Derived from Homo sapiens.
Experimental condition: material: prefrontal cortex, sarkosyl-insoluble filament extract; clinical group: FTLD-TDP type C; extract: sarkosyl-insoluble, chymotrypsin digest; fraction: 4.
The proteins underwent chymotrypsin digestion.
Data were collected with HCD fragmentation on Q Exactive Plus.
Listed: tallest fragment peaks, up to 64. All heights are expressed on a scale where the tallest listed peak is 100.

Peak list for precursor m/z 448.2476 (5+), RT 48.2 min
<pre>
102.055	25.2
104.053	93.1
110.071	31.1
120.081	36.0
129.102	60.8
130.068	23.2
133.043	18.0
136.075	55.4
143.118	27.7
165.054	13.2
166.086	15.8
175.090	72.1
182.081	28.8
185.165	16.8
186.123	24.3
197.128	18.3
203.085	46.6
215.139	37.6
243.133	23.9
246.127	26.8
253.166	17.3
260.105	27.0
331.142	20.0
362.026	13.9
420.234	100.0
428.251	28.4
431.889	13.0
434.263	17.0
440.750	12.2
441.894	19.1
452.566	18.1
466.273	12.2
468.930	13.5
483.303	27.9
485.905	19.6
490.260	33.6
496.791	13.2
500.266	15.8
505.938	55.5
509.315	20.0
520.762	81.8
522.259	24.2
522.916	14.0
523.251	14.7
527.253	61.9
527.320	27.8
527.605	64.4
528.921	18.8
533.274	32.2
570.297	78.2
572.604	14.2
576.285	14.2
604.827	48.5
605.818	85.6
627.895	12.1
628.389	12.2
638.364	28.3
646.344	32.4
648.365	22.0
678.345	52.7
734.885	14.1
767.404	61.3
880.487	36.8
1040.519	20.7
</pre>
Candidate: GKIEVIEIM[Oxidation]TDRGSGKKRGF
Conf.: 0.90
Calculated mass: 2236.1998 Da; Precursor error: +0.8 ppm; Bonds covered: 9 of 19; Neutral mass: 2236.202 Da; Residues whose order the peaks leave open: G1-K2, I3-E4, T10-D11, R12-G19
What each peak is: 102.055 is imm E, 104.053 is imm M, 120.081 is imm F, 166.086 is y(1), 186.123 is b(2), 428.251 is b(4), 452.566 is y(12)^3, 490.260 is y(13)^3, 496.791 is y(9)^2, 527.320 is b(5), 533.274 is y(14)^3, 604.827 is y(11)^2, 646.344 is y(12)-CH4SO^2, 678.345 is y(12)^2, 734.885 is y(13)^2